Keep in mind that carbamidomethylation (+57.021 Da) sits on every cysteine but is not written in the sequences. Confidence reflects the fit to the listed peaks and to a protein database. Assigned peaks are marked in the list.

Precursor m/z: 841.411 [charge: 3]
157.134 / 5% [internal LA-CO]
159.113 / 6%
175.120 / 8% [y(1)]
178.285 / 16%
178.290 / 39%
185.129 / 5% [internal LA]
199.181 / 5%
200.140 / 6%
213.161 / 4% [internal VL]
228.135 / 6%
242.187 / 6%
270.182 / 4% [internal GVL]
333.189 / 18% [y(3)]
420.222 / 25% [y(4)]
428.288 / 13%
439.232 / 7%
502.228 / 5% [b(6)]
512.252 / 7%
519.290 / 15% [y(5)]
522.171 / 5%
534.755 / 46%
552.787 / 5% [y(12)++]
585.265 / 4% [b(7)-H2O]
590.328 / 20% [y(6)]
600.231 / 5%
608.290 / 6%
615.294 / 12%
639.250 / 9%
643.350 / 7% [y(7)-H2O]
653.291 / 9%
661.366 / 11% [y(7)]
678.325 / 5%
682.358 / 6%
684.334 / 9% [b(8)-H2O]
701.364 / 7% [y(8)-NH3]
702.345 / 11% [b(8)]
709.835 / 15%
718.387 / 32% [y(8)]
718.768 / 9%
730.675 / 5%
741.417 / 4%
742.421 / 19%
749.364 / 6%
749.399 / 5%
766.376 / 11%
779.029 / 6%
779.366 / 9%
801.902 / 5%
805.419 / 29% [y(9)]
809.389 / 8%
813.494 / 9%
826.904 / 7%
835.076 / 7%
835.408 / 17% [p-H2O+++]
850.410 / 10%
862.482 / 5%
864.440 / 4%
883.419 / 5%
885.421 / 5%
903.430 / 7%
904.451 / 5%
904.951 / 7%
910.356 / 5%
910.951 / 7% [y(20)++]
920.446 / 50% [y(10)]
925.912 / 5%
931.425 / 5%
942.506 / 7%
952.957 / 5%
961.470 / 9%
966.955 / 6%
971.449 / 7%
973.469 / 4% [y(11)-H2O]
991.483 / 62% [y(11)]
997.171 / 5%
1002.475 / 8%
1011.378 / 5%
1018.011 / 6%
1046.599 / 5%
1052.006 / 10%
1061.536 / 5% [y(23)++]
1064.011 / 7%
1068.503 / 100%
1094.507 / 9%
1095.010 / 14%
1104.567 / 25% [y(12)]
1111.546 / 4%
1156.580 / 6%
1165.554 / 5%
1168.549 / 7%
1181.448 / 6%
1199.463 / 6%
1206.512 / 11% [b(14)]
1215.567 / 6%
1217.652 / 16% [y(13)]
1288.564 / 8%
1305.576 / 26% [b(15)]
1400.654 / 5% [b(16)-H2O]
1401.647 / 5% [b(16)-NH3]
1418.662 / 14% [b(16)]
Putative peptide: NGGTATTVSMGN(deam)GGVLLADSGAAVSGTR (prob. 90%)
PTMs: deamidation on N12 | Formula: C101H172N32O41S | Bond coverage: 16 of 27 | From protein: Antigen 43 (flu, P39180) | Location: 372-399 | Organism: Escherichia coli | Order taken from the database: N1-A5, T7-V8, S9-G14, G26-T27

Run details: Sample organism: Escherichia coli. For digestion, trypsin was used. Run on Orbitrap Fusion Lumos, fragmented with HCD.